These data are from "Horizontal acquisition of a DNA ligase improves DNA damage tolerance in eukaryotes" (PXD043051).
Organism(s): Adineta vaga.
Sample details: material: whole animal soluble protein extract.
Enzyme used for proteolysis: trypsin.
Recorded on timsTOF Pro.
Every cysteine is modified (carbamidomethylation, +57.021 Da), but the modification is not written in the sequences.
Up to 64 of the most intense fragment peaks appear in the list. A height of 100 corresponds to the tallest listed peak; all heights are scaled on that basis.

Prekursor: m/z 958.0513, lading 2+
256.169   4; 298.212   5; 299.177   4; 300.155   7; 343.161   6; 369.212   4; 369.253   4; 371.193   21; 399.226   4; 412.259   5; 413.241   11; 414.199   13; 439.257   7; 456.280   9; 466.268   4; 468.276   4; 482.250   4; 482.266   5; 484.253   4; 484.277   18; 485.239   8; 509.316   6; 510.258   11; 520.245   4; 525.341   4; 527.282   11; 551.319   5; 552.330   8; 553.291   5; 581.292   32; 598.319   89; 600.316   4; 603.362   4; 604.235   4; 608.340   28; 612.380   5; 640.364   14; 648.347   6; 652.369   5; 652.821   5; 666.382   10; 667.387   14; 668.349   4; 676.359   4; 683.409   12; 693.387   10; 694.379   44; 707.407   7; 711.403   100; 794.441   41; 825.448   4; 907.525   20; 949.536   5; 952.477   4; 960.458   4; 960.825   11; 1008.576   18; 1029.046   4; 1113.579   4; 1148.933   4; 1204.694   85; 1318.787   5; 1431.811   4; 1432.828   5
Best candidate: ALADLNLPVTISVGYLQK
Estimated confidence: firm
Calculated monoisotopic mass: 1914.0826 Da; Backbone bonds with an ion: 10 of 17; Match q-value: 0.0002; Precursor neutral mass: 1914.088 Da; Termini: one end was not made by the enzyme; Residues whose order the peaks leave open: A1-D4, P8-V9, Y15-K18
Peak annotations: 711.403 = b(7); 598.319 = b(6); 1204.694 = y(11); 694.379 = b(7)-NH3; 794.441 = y(7); 581.292 = b(6)-NH3; 608.340 = y(5); 371.193 = b(4); 907.525 = b(9); 1008.576 = b(10); 484.277 = b(5); 414.199 = int. ADLN; 683.409 = a(7); 413.241 = int. LADL; 693.387 = b(7)-H2O; 456.280 = a(5); 300.155 = int. LAD; 707.407 = y(6); 343.161 = int. DLN; 949.536 = precursor-NH3^2; 551.319 = y(4); 466.268 = b(5)-H2O; 1431.811 = y(13)